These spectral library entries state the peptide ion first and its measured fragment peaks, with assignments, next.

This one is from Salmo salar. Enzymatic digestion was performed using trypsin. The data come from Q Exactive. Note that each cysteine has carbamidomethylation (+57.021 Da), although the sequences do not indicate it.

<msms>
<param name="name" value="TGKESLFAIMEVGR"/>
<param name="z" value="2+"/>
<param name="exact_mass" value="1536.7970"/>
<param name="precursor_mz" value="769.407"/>
<masses>173.128 186.123 199.180 227.175 232.140 260.197 287.171 297.155 316.147 331.209 343.160 373.281 398.203 416.213 460.251 485.235 491.273 502.263 503.249 588.332 591.291 598.318 616.332 642.281 656.383 690.364 704.376 755.364 760.905 775.412 816.409 826.411 834.432 868.458 909.556 922.481 929.571 939.489 947.515 981.535 1024.569 1035.566 1052.574 1094.609 1122.598 1137.672 1141.648 1165.654 1174.530 1198.678 1233.625 1250.746 1251.632 1278.741 1287.599 1311.757 1363.838 1391.825 1409.849</masses>
<heights>1346 2360 3081 1987 940 2366 1333 594 743 2537 361 575 1707 3528 955 622 609 650 1025 534 2786 828 1107 497 539 688 2837 704 180 6011 179 707 392 465 205 10000 188 1387 186 3594 365 3643 1556 945 7476 1159 374 4668 390 931 884 2588 5244 3516 175 1050 1255 1285 157</heights>
<ion>"" "int GK" "" "" "y2" "" "b3" "" "" "y3" "" "" "b4-H2O" "b4" "y4" "b5-H2O" "" "" "b5" "a6" "y5" "b6-H2O" "b6" "" "" "y12++" "y6" "" "" "y7" "" "" "b8" "" "" "y8" "" "" "b9" "" "" "y9" "" "" "y10" "" "" "" "" "" "y11-H2O" "" "y11" "" "" "" "" "" ""</ion>
</msms>
Assignment confidence: 0.99

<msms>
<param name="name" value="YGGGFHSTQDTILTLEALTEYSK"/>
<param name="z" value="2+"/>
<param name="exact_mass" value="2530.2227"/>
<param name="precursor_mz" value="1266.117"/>
<masses>204.087 210.025 215.139 233.128 261.123 274.092 326.171 344.159 362.171 379.197 397.207 427.198 445.209 454.205 483.294 498.351 526.253 545.283 571.799 576.249 591.269 618.351 627.297 706.303 731.344 740.372 789.329 804.419 811.421 815.410 883.451 917.503 935.404 940.458 948.496 957.004 1025.531 1045.554 1050.426 1053.542 1103.056 1133.456 1146.606 1151.470 1154.580 1203.633 1214.599 1257.642 1350.701 1360.627 1377.639 1442.746 1449.785 1478.691 1482.732 1551.808 1552.804 1596.826 1720.825 1825.947 2183.127</masses>
<heights>4673 2573 2556 3162 3171 3132 1053 2952 3494 979 5938 1013 1451 1068 3411 791 2891 1277 846 960 4097 5127 5557 2874 1499 3652 1293 3323 2683 1225 1360 3313 1090 2759 934 1312 1177 1366 2649 2991 1210 1179 3386 1236 2394 8071 1080 2886 10000 1087 2722 1058 1232 1105 1027 1271 1610 1044 1242 1229 1109</heights>
<ion>"" "" "" "" "" "" "" "" "" "y3-H2O" "y3" "" "" "int HSTQ" "" "" "y4" "" "" "b11++" "" "" "y5" "b7" "b14-NH3++" "y6" "b8-H2O" "" "y7" "" "" "" "b9" "y8" "y17-NH3++" "y17++" "y18++" "" "b10" "y9" "" "b11-H2O" "" "b11" "y10" "" "" "" "" "b13-NH3" "b13" "" "" "b14" "" "" "" "y14" "b16" "y16" ""</ion>
</msms>
Assignment confidence: 0.99